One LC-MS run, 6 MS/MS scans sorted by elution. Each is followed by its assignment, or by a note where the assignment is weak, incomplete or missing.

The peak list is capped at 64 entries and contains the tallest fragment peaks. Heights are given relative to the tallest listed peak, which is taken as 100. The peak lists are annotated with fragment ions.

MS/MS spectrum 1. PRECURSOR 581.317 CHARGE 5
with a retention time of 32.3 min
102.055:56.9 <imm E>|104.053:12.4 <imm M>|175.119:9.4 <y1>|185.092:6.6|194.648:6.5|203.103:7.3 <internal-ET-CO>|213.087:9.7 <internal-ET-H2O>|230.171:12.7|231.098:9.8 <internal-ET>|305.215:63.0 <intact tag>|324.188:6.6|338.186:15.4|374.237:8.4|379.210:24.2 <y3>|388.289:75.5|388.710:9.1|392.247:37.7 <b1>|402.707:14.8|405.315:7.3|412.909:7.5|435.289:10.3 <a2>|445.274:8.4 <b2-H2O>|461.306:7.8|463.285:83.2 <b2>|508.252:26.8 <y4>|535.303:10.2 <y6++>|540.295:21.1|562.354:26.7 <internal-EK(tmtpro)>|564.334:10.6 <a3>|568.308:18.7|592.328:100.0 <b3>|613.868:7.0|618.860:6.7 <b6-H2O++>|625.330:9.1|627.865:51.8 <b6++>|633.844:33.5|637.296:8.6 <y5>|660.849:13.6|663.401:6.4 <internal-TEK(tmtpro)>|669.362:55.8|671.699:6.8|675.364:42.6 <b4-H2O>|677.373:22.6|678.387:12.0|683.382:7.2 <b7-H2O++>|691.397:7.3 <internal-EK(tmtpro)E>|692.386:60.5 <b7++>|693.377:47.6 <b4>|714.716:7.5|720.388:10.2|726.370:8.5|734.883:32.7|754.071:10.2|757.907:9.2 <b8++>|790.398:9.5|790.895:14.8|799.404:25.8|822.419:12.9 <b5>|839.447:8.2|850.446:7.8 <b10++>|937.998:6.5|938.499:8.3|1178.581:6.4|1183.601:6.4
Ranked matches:
1. (tmtpro)-SAETEK(tmtpro)EMANMK(tmtpro)EEFGR picked at isotope +3, strong
Elemental formula: C105[13C]21H206N26[15N]6O40S2
Source protein: Myosin-6 (Myh6, Q02566)
Protein positions: 844-860

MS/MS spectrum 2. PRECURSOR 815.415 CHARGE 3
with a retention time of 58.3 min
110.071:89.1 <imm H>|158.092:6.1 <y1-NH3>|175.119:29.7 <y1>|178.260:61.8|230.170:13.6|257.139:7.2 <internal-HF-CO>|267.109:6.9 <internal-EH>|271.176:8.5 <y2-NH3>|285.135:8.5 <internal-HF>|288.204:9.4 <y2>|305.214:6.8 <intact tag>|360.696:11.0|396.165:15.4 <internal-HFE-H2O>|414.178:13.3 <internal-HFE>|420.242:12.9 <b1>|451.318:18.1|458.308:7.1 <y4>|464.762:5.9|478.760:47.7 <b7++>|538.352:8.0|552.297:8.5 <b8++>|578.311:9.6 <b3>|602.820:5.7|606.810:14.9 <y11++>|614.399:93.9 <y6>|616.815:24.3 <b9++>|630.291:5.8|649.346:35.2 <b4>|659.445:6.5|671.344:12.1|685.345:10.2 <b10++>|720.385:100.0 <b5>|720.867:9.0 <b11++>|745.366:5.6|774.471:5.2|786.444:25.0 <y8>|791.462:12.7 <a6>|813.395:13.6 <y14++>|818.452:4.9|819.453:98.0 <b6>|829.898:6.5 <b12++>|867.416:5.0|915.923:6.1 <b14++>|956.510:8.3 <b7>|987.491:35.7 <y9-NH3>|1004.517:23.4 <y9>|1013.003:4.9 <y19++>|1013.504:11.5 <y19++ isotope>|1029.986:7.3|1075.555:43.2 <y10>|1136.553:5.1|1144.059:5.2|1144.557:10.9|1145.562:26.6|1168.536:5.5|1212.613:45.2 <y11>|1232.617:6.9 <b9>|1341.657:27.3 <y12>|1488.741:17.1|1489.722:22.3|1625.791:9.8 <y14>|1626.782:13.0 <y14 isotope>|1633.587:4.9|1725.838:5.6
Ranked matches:
1. (tmtpro)-DGTAAVHFEHAW(diox)GDGVAVLR, strong
Elemental formula: C102[13C]7H163N29[15N]2O33
Source protein: Carnitine O-palmitoyltransferase 2, mitochondrial (Cpt2, P52825)
Protein positions: 363-382

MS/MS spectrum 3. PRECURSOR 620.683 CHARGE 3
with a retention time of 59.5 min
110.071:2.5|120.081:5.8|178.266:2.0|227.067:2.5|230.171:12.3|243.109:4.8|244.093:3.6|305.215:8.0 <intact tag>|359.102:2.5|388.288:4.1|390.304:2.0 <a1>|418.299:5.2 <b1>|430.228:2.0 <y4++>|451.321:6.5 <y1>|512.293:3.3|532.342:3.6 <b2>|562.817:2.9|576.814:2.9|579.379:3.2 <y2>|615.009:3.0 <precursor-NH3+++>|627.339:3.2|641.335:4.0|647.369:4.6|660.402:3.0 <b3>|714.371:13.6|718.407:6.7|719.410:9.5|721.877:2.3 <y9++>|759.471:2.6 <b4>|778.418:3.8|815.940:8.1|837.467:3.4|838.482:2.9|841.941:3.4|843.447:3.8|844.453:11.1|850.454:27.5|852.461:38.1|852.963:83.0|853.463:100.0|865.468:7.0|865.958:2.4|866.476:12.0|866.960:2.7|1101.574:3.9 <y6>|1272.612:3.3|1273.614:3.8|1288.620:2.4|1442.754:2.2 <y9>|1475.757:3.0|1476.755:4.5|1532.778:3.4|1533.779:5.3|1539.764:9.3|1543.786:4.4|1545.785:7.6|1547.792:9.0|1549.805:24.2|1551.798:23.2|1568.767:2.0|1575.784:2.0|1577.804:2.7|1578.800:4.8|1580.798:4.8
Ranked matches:
1. (tmtpro)-LNQVLEEEQK(tmtpro) with a sodium ion in place of a proton (+21.982 Da); the site is not settled, weak

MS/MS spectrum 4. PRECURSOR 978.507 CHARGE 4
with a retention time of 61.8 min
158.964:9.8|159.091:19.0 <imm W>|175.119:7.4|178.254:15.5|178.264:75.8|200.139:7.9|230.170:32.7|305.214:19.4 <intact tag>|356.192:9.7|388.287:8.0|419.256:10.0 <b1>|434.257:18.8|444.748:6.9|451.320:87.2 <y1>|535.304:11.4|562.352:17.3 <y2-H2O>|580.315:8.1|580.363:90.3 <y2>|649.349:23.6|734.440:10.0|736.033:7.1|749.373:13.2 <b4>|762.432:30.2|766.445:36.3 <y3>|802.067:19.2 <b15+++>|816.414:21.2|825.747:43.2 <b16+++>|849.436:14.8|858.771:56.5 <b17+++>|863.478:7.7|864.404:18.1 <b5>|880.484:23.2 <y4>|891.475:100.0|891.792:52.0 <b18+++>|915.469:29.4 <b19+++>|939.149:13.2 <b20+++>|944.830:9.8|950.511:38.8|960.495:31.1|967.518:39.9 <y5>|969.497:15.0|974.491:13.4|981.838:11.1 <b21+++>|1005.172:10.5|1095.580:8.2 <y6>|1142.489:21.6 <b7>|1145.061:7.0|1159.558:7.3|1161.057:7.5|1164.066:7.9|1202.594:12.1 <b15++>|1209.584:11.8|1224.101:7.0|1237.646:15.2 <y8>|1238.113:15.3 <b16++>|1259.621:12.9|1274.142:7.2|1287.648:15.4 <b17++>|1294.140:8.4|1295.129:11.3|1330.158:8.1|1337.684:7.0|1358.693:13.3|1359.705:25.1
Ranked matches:
1. (tmtpro)-NSQDDYDEERK(tmtpro)TNLSAVVAAQSNWEK(tmtpro) picked at isotope +1, very strong
Elemental formula: C149[13C]21H268N40[15N]6O58
Source protein: Signal recognition particle subunit SRP72 (Srp72, F8VQC1)
Protein positions: 138-163

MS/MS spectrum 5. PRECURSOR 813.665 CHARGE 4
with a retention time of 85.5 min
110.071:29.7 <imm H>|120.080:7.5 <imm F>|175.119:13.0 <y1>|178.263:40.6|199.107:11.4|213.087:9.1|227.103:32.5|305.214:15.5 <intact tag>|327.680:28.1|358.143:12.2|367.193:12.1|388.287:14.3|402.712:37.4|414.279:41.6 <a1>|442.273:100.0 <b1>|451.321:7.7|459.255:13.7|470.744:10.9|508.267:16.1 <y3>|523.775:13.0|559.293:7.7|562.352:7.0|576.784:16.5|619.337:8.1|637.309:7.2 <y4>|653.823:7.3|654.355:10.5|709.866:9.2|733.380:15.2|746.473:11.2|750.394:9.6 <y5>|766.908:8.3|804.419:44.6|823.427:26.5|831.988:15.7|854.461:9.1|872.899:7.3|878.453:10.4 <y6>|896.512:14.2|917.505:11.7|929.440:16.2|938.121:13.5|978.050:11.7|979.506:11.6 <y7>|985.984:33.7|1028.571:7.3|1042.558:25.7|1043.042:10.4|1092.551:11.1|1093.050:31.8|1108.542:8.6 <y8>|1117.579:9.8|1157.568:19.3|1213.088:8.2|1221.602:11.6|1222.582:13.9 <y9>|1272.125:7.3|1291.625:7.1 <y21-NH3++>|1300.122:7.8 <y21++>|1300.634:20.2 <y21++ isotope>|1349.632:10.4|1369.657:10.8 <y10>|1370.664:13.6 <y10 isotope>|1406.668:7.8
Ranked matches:
1. (tmtpro)-HPNGTQETILLNHTFNETQIEWFR, carrying a sodium ion in place of a proton (+21.982 Da) at an undetermined site, weak

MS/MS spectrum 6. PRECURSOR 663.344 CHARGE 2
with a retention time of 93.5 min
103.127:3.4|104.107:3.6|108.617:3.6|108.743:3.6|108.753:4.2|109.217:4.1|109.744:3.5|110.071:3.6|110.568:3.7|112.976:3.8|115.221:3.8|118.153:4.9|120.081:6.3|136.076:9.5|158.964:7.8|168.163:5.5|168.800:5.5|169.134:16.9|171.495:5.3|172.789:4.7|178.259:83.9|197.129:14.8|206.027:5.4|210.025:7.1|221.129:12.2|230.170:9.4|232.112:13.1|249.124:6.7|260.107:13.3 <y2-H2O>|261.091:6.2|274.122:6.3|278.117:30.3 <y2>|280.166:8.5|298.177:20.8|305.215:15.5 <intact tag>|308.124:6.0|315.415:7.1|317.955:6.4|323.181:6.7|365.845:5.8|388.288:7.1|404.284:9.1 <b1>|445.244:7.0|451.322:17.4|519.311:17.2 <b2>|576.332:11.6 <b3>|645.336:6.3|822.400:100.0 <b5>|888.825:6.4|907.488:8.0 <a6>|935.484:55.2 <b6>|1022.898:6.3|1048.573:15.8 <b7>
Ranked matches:
1. (tmtpro)-VDGMDILC(cam)V, very strong
Elemental formula: C50[13C]7H97N11[15N]2O18S2
Source protein: Pyruvate dehydrogenase E1 component subunit alpha, somatic form, mitochondrial (Pdha1, P35486)
Protein positions: 254-262

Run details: The specimen is from Mus musculus. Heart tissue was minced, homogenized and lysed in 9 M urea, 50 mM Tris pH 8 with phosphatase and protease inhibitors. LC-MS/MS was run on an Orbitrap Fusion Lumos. Experimental condition: material: heart. Proteolysis was carried out with trypsin. Tandem mass spectra were obtained on Orbitrap Fusion Lumos by means of HCD fragmentation.